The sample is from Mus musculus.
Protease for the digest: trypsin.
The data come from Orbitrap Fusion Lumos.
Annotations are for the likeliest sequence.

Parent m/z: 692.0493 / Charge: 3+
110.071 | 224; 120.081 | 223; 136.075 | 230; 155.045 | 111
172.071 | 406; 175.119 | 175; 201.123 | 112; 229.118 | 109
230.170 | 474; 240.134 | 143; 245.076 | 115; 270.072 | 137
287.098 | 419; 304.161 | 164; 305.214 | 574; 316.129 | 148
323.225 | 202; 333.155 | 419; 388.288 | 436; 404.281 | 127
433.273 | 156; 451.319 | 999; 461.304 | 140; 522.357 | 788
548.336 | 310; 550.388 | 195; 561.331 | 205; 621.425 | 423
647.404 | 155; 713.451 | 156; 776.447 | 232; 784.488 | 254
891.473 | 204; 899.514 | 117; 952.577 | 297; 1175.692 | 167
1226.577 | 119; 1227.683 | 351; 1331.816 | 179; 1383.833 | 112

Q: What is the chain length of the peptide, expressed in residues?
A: Length: 13 residues.

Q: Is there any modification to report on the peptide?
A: Yes, it is modified: a TMTpro tag on K8 and a TMTpro tag on K13.

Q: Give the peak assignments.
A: 451.319 is y(1), 522.357 is y(2), 621.425 is y(3), 784.488 is y(4), 899.514 is y(5), 1331.816 is y(6), 172.071 is b(2), 287.098 is b(3), 155.045 is b(2)-NH3, 270.072 is b(3)-NH3, 647.404 is int. VK(tmtpro)D, 776.447 is int. DEVK(tmtpro), 136.075 is Y immonium, 305.214 is whole tag

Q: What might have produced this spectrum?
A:
  NGDLDEVK(tmtpro)DYVAK(tmtpro) (99%)

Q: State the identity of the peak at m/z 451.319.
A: It is y(1) at m/z 451.319: the last residue (K), charge 1+.

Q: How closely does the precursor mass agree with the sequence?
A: The deviation from the calculated m/z of 692.0486 is +1.0 ppm.

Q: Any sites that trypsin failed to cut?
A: 1 in total, after K8.

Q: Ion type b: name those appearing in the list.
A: b2 and b3.